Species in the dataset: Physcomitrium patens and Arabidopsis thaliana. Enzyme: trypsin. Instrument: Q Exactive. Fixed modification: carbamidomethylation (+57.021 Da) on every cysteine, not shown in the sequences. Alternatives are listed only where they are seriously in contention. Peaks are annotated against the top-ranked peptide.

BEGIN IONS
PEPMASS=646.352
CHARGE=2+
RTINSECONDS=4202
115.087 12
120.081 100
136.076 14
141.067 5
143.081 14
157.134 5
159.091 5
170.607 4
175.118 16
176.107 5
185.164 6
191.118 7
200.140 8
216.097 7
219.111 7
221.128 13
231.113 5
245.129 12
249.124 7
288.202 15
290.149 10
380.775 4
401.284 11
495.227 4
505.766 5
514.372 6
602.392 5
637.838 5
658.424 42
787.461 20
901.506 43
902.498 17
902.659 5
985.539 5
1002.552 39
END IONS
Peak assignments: 175.118 -> y1+ +R, 288.202 -> y2+ +I, 401.284 -> y3+ +L, 514.372 -> y4+ +I, 658.424 -> y6+ +GS, 787.461 -> y7+ +E, 901.506 -> y8+ +N, 1002.552 -> y9+ +T, 143.081 -> b2+ +AA, 290.149 -> b3+ +F, 985.539 -> y9-NH3+, 115.087 -> a2+, 637.838 -> p-NH3++, 191.118 -> AF-CO internal, 216.097 -> TN internal, 219.111 -> AF internal, 221.128 -> FT-CO internal, 231.113 -> FT-H2O internal, 249.124 -> FT internal, 120.081 -> Imm-F
Peptide matches:
#1 AAFTNEGSILIR - confident
Monoisotopic mass: 1290.6932 Da; Explained intensity: 79%; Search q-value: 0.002; Cleavage: one end was not made by the enzyme; Order not fixed by the main ion series: G7-S8